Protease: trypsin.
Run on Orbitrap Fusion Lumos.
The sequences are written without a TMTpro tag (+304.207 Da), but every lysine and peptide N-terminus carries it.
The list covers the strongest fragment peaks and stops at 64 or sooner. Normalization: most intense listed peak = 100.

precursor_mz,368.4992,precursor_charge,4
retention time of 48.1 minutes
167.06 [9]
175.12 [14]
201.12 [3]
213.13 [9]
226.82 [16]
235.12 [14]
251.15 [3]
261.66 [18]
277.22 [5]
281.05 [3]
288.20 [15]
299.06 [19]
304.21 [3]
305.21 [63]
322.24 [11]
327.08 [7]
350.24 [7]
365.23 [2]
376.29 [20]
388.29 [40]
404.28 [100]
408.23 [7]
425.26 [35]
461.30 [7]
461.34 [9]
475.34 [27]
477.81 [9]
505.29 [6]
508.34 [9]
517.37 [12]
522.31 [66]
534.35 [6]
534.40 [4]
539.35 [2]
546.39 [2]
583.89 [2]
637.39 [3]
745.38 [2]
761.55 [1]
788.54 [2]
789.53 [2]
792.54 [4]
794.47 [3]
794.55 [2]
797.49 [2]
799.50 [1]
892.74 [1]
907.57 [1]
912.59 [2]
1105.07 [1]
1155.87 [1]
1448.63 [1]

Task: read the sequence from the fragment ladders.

Precursor m/z = 368.4992, charge = 4+, neutral mass = 1469.968 Da.

From the C-terminus, the y series, with water plus one proton (19.018) as its origin:
y1 175.12: +156.10 = R
y2 288.20: +113.08 = L/I
y3 425.26: +137.06 = H
y4 522.31: +97.05 = P
How far from the last y ion to MH+? 948.66 = an unassigned stretch

b ions in order from the N-terminus, measured from a proton (1.007):
b1 404.28: +403.27 = V with the terminal +304.21
b2 517.37: +113.09 = L/I

Between the cleavages of b 517.37 and y 522.31, by the precursor mass: 432.30 = K(+304.21)

The peptide that matches is VLKPHLR, with a calculated mass of 1469.969 Da. Note that the steps do not separate L from I.

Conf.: secure, 99%
Marked peaks: y1 at 175.12; y2 at 288.20; y3 at 425.26; y3^2 at 213.13; y4 at 522.31; y4^2 at 261.66; y5^2 at 477.81; y6^2 at 534.35; b1 at 404.28; b2 at 517.37; b3^2 at 475.34; y3-NH3 at 408.23; y4-NH3 at 505.29; a1 at 376.29; int. PH at 235.12; int. HL at 251.15; int. LK at 546.39; cleaved tag at 305.21